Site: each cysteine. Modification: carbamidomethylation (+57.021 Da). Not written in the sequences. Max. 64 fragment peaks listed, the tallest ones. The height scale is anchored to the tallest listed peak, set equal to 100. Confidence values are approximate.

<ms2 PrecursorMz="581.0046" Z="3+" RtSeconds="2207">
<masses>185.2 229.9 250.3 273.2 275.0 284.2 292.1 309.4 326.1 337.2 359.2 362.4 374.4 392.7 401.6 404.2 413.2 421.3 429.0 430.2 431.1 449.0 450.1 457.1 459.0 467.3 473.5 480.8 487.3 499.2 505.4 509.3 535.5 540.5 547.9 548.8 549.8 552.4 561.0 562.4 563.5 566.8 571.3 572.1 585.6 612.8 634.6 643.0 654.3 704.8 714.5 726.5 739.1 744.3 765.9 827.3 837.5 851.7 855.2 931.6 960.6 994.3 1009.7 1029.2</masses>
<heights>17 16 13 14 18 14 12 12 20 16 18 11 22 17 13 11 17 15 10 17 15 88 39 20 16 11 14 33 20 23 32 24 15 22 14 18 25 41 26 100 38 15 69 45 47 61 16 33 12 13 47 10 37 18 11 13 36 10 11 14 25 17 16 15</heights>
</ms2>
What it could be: {"QVVTATADGAIAAVNVIK": "very high"}
Chemical formula: C76H133N21O25
Monoisotopic mass: 1739.9781 Da
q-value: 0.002
Protein: Thioredoxin reductase (trxB, A0ABY6HH66)
Residues: 282-299
Organism: Acetobacterium wieringae
Measured neutral mass: 1739.992 Da
Residues the ladder does not order: Q1-A5, D8-A10, V16-K18
Fragment matches: 359.2 is y3 | 499.2 is b5 | 505.4 is b11-18^2 | 535.5 is y11^2 | 549.8 is b12^2 | 571.3 is y12^2 | 585.6 is b13^2 | 634.6 is b14^2 | 643.0 is y6 | 654.3 is b7-17 | 714.5 is y7 | 827.3 is y8

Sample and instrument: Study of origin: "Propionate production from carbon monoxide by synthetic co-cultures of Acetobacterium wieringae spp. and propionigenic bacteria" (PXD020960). Species in the dataset: Acetobacterium wieringae and Anaerotignum neopropionicum DSM 3847. Experimental condition: strain: Acetobacterium wieringae strain JM + Anaerotignum neopropionicum DSM 3847; material: cell pellet; treatment: carbon monoxide with 20 mM acetate; medium: basal medium with 1 mM formate, 0.1 g/L yeast extract, 20 mM acetate, CO/N2/CO2 (50:30:20) headspace; time: day 15; extract: SDS lysate, in-gel trypsin digest; fraction: gel slice 3. Protease used: trypsin. Setup: LTQ Orbitrap, CID. Fragment m/z values are accurate only to about 0.5.